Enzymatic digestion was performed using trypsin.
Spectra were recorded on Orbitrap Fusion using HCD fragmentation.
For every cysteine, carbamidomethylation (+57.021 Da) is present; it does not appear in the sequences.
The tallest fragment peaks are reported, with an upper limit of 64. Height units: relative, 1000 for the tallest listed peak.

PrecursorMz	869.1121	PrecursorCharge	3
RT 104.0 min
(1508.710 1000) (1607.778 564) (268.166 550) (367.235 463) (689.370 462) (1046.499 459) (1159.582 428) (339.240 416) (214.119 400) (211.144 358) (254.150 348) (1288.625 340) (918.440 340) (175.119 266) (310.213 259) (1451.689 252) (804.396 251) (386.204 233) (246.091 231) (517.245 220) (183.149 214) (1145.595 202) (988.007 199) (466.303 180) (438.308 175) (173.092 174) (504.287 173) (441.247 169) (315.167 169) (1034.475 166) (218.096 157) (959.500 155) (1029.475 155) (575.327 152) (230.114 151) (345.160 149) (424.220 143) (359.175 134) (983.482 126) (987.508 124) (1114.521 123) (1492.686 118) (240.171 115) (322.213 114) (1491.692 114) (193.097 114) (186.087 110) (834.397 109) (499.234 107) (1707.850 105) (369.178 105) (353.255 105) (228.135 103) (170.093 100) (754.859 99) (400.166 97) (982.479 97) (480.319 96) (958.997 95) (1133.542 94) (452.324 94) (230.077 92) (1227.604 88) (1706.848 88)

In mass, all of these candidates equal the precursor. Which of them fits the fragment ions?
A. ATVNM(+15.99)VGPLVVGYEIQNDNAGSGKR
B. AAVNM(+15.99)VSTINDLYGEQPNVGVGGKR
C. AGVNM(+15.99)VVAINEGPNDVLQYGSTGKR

Answer: A
b and y ions matched in the spectrum: 18 for A, 2 for B and 2 for C.

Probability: 90%
Annotated peaks: 1508.71 y14; 1607.78 y15; 268.17 int GPL; 367.24 int VGPL; 689.37 y7; 1046.50 y10; 1159.58 y11; 214.12 int VN; 211.14 int PL; 254.15 b3-H2O; 1288.63 y12; 918.44 y9; 175.12 y1; 310.21 int PLV; 1451.69 y13; 804.40 y8; 386.20 b4; 183.15 int PL-CO; 988.01 y19²⁺ M+1; 466.30 int PLVVG; 173.09 b2; 504.29 y5; 315.17 int TVN; 959.50 y18²⁺ M+1; 1029.48 y10-NH3; 575.33 y6; 987.51 y19²⁺; 1492.69 y14-NH3 M+1; 1491.69 y14-NH3; 186.09 int NA; 1707.85 y16 M+1; 369.18 b4-NH3; 754.86 y14²⁺; 959.00 y18²⁺; 230.08 int ND; 1706.85 y16